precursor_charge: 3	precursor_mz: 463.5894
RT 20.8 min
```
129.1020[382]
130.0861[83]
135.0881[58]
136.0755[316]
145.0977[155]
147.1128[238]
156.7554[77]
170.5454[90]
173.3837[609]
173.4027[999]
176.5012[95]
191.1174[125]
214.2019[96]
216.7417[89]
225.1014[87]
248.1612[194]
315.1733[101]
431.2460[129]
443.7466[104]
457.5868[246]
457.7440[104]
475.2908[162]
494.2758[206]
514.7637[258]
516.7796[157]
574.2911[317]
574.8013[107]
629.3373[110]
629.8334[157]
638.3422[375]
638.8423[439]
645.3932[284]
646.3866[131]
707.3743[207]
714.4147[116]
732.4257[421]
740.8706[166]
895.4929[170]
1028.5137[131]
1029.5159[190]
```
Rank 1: LKDHYSGLNITK
ID confidence: 0.99
Theoretical neutral mass: 1387.7460 Da; Precursor error: +0.3 ppm; Intensity explained: 57%; Cleavages seen: 10 of 11; Source protein: Putative transcriptional regulator YvhJ (yvhJ, A0A0D8FXJ1); Species: Ferrimicrobium acidiphilum; Residues whose order the peaks leave open: G7-L8
Assigned peaks:
```
129.1020[382] [y1-H2O]
130.0861[83] [y1-NH3]
135.0881[58] [?]
136.0755[316] [imm. Y]
145.0977[155] [?]
147.1128[238] [y1]
156.7554[77] [?]
170.5454[90] [?]
173.3837[609] [?]
173.4027[999] [?]
176.5012[95] [?]
191.1174[125] [?]
214.2019[96] [?]
216.7417[89] [?]
225.1014[87] [?]
248.1612[194] [y2]
315.1733[101] [?]
431.2460[129] [?]
443.7466[104] [?]
457.5868[246] [prec-H2O³⁺]
457.7440[104] [b8²⁺]
475.2908[162] [y4]
494.2758[206] [b4]
514.7637[258] [b9²⁺]
516.7796[157] [y9²⁺]
574.2911[317] [y10²⁺]
574.8013[107] [?]
629.3373[110] [y11-H2O²⁺]
629.8334[157] [y11-NH3²⁺]
638.3422[375] [y11²⁺]
638.8423[439] [y11²⁺ isotope]
645.3932[284] [y6]
646.3866[131] [?]
707.3743[207] [?]
714.4147[116] [y7-H2O]
732.4257[421] [y7]
740.8706[166] [?]
895.4929[170] [y8]
1028.5137[131] [b9]
1029.5159[190] [?]
```

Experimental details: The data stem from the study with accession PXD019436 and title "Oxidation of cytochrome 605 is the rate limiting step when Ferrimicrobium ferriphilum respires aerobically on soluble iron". Organism of origin: Ferrimicrobium acidiphilum DSM 19497. Sample conditions: run type: fraction series; strain: DSM 19497; material: cells; fraction: basic reverse phase fraction 09. The enzyme used for digestion was trypsin. Instrument: Orbitrap Fusion (fragmentation by HCD).